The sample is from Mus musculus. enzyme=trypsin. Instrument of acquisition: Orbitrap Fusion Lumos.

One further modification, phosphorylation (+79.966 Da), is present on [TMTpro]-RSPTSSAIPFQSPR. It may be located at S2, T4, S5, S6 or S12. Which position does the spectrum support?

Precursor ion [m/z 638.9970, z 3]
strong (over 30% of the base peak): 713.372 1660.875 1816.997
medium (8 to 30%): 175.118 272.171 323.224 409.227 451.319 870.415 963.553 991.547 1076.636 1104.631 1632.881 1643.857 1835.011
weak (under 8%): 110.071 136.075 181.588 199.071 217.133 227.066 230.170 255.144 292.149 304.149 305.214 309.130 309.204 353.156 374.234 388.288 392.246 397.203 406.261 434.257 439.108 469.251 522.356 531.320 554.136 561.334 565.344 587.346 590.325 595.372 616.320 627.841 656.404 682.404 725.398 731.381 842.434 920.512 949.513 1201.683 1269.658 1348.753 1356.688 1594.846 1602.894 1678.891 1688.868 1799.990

The modified residue is S12: [TMTpro]-RSPTSSAIPFQS[Phospho]PR. Take b6 at 920.512, b7 at 991.547 and b8 at 1104.631: this evidence fits S12 and not S6. The modification must be on S12, not on S5, to fit b6 at 920.512, b7 at 991.547 and b8 at 1104.631. Supporting ion data: b6 at 920.512, b7 at 991.547 and b8 at 1104.631. Fit: S12, not T4.

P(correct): 0.99
Labelled peaks: y1 = 175.118; y2 = 272.171; b6 = 920.512; b7 = 991.547; b8 = 1104.631; b9 = 1201.683; b10 = 1348.753; y2-NH3 = 255.144; y4-H3PO4 = 469.251; y5-H3PO4 = 616.320; y6-H3PO4 = 713.372; y12-H3PO4 = 1269.658; y13-H3PO4 = 1356.688; b2-NH3 = 531.320; a7 = 963.553; a8 = 1076.636; intact tag = 305.214